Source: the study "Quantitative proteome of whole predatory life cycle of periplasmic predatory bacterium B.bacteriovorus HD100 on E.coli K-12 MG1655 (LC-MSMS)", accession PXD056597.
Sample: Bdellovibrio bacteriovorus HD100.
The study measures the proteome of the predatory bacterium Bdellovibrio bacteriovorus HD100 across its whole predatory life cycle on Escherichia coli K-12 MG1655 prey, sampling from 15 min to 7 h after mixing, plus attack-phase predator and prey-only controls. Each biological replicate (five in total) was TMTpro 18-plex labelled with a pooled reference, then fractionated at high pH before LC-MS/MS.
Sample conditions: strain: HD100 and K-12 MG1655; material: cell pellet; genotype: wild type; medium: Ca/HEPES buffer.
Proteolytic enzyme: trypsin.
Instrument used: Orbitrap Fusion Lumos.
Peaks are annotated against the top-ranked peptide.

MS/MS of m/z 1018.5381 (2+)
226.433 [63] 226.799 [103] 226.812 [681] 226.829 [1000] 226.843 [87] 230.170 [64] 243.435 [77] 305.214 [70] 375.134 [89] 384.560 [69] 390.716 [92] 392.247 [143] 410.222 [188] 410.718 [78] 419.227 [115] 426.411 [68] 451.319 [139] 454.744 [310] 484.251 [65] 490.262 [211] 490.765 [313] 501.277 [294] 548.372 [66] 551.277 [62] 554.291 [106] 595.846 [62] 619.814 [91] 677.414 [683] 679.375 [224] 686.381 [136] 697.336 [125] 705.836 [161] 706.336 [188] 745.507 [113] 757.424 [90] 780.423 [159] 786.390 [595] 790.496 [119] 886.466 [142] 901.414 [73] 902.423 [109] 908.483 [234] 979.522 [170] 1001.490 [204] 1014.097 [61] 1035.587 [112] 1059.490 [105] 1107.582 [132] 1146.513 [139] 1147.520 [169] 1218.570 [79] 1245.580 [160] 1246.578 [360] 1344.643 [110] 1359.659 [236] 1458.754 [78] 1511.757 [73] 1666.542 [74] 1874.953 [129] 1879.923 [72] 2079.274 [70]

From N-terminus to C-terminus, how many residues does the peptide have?
Length: 12 residues.

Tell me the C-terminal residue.
Lysine, i.e. K.

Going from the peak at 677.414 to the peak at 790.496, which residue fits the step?
A residue mass of 113.084, that of leucine or isoleucine (L/I), matches the observed gap of 113.082.

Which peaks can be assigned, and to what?
451.319 = y1 | 677.414 = y3 | 790.496 = y4 | 1035.587 = y6 | 392.247 = b1 | 686.381 = b3 | 757.424 = b4 | 886.466 = b5 | 1001.490 = b6 | 1246.578 = b8 | 1359.659 = b9 | 305.214 = tag ion

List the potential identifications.
1) (+304.21)-SFFAEDMNLPEK(+304.21): confident